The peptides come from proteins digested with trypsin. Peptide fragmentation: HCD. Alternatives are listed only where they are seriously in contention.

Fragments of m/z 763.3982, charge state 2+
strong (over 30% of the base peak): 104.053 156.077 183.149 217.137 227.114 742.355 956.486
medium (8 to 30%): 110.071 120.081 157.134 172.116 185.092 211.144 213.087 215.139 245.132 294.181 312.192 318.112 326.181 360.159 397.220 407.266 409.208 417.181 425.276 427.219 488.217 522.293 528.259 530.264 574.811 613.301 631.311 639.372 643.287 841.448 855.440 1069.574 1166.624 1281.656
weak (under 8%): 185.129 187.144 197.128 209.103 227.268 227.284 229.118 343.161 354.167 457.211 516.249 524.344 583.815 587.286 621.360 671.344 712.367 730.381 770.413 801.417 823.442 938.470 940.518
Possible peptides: {"MLDPLTIVDMAVAH": "90%"}
Chemical formula: C67H112N16O20S2 | Error: +9.1 ppm | Intensity explained: 80% | Precursor neutral mass: 1524.782 Da | Cleavage: one end was not made by the enzyme
Peak annotations:
mz,ion
217.137,a2
156.077,y1
956.486,y9
227.114,y2
104.053,immonium M
183.149,PL-CO internal
742.355,y7
211.144,PL internal
312.192,PLT internal
855.440,y8
643.287,y6
360.159,b3
245.132,b2
294.181,PLT-H2O internal
1166.624,y11
110.071,immonium H
528.259,y5
417.181,VDMA internal
326.181,y3
213.087,DP internal
639.372,PLTIVD internal
427.219,DPLT internal
397.220,y4
1069.574,y10
215.139,LT internal
318.112,DMA internal
574.811,y11-H2O 2+
1281.656,y12
185.092,DP-CO internal
425.276,PLTI internal
583.815,y11 2+
457.211,b4
524.344,PLTIV internal
187.144,LT-CO internal
938.470,y9-H2O
197.128,LT-H2O internal
209.103,y2-H2O
671.344,b6
229.118,LD internal